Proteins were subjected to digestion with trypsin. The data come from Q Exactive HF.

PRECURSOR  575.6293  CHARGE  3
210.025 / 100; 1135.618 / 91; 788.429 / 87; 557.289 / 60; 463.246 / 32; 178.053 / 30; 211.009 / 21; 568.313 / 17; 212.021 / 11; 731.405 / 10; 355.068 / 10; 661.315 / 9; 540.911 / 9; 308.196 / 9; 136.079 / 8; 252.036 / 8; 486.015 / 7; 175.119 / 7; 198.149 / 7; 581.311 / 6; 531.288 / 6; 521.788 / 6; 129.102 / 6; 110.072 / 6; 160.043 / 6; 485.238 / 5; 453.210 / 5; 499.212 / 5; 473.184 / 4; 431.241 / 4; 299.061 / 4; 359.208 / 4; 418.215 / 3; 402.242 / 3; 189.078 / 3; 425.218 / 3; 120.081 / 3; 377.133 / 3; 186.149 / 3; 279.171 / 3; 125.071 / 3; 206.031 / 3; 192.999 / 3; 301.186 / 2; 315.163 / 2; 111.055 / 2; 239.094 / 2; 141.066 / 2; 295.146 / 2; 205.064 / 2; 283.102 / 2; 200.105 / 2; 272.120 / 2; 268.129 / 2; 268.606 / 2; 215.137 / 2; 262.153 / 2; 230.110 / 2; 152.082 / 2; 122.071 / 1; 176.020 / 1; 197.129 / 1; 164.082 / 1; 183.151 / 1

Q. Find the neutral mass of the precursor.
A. The calculation (m/z − 1.00728) × 3 returns 1723.866 Da.

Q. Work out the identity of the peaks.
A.
175.119,y1 +R
262.153,y2 +S
359.208,y3 +P
531.288,y5 +AT
731.405,y7 +SL
788.429,y8 +G
463.246,y9^2 +H
1135.618,y11 +PL
568.313,y11^2
205.064,b2 +M[+15.9949]G
141.066,b2-64
473.184,b6-18
110.072,Imm-H

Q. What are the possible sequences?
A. M[+15.9949]GGTGAVPLHGSLATPSR (0.99)

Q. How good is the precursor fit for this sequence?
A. Theoretical m/z 575.6298; mass error -0.9 ppm.

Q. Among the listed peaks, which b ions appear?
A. b2.

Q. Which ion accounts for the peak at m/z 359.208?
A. You are looking at y3 at m/z 359.208, which corresponds to the last 3 residues (PSR), charge 1+.

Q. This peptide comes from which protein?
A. protein disulfide-isomerase (CHLRE_07g328150v5, A8IHI1), residues 409 to 426.